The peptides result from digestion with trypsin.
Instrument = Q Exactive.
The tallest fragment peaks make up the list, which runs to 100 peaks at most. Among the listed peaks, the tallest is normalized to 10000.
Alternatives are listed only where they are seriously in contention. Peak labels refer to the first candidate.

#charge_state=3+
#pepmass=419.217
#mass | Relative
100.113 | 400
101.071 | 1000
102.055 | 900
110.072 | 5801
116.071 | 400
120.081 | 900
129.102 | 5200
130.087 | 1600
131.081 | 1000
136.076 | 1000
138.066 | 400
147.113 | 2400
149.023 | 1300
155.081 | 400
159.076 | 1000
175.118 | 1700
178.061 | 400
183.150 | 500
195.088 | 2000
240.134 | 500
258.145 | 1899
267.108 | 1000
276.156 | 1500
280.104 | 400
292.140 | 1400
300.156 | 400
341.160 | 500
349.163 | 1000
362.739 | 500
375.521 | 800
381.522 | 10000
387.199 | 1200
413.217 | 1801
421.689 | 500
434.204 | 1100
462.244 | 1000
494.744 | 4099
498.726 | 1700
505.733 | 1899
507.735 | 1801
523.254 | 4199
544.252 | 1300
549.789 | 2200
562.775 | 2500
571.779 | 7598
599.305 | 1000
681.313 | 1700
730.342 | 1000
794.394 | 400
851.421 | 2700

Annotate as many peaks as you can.
147.113 is y1 +K, 276.156 is y2 +E, 413.217 is y3 +H, 544.252 is y4 +M, 681.313 is y5 +H, 341.160 is y5++, 794.394 is y6 +I, 851.421 is y7 +G, 494.744 is y8++ +H, 523.254 is y9++ +G, 571.779 is y10++ +P, 381.522 is y10+++, 462.244 is b5, 129.102 is y1-H2O, 130.087 is y1-NH3, 258.145 is y2-H2O, 562.775 is y10-H2O++, 183.150 is a2, 155.081 is PG internal, 195.088 is GH internal, 267.108 is HE internal, 292.140 is PGH internal, 349.163 is PGHG internal, 599.305 is PGHGIH internal, 102.055 is Imm-E, 110.072 is Imm-H

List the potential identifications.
{"LPGHGIHMHEK": "near certain"}